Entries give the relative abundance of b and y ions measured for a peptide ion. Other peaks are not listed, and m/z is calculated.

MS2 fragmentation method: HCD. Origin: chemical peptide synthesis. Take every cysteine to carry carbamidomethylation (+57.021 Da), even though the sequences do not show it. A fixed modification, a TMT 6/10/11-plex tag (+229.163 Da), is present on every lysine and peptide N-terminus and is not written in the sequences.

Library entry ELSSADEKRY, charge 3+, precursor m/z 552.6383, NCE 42
832.425	100 b6
359.213	79 b1
412.745	69 y4++
646.361	64 b4
348.224	50 y3++
559.329	48 b3
472.297	47 b2
649.351	41 y9++
182.081	38 y1
659.866	26 b8++
961.468	26 b7
717.398	25 b5
1184.611	18 y8
470.258	12 y5++
824.483	10 y4
1097.579	8 y7
549.293	7 y7++
1297.695	7 y9

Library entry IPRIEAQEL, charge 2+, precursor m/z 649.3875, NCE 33
583.840	100 b8++
343.254	93 b1
955.521	67 y8
419.771	45 b5++
519.319	39 b7++
132.102	12 y1
455.290	11 b6++
1037.630	8 b7
261.145	6 y2
838.535	4 b5
389.203	3 y3
596.408	3 b3
909.572	3 b6
355.250	2 b4++
1166.673	2 b8
460.240	1 y4

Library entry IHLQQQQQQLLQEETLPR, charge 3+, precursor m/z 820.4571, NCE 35
480.313	100 b2
721.456	72 b4
985.531	70 y8
593.397	68 b3
872.447	48 y7
1098.615	45 y9
272.172	42 y2
343.254	42 b1
425.261	42 b5++
361.232	36 b4++
489.290	36 b6++
849.514	36 b5
553.319	34 b7++
744.389	30 y6
615.346	29 y5
486.303	28 y4
1226.674	27 y10
977.573	26 b6
617.349	24 b8++
1354.733	19 y11
175.119	15 y1
681.378	15 b9++
385.256	13 y3
1105.632	12 b7
1482.791	12 y12
240.660	9 b2++
987.534	8 b14++
1233.690	7 b8
297.202	6 b3++
737.920	4 b10++
1361.749	3 b9
1474.833	2 b10
1610.850	2 y13
1143.126	1 b17++

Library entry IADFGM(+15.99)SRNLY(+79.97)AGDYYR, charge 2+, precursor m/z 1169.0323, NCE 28
529.318	100 b3
904.877	37 y14++
175.119	9 y1
987.361	9 y7
343.254	8 b1
414.291	7 b2
501.246	7 y3
997.909	7 y16++
1123.577	5 b8
676.387	4 b4
962.390	4 y15++
1214.488	4 y9
733.408	3 b5
1081.976	3 b16++
1100.445	3 y8
1808.746	3 y14
880.444	2 b6
1237.620	2 b9

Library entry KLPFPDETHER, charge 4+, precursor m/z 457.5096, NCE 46
350.760	100 b2++
294.218	92 b1++
175.119	38 y1
304.162	21 y2
441.220	18 y3
472.820	17 b4++
221.114	13 y3++
542.268	13 y4
587.428	11 b1
671.311	10 y5
578.860	9 b6++
399.286	8 b3++
786.338	8 y6
883.390	6 y7
700.512	3 b2
271.638	2 y4++

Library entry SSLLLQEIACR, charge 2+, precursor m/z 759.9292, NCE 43
630.402	100 b4
517.318	71 b3
175.119	55 y1
404.234	50 b2
743.486	43 b5
317.202	30 b1
519.271	29 y4
1000.588	23 b7
871.545	20 b6
1002.540	17 y8
889.456	13 y7
406.187	12 y3
335.150	11 y2
648.313	8 y5
776.372	8 y6
1115.624	5 y9
1202.656	5 y10

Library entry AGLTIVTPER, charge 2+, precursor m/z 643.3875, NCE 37
175.119	100 y1
685.445	78 b5
572.361	76 b4
784.513	50 b6
301.207	33 b1
885.561	33 b7
471.313	32 b3
985.568	32 y9
401.214	28 y3
358.229	26 b2
815.462	22 y7
1111.656	16 b9
502.262	12 y4
601.330	12 y5
714.414	12 y6
928.546	8 y8
304.162	2 y2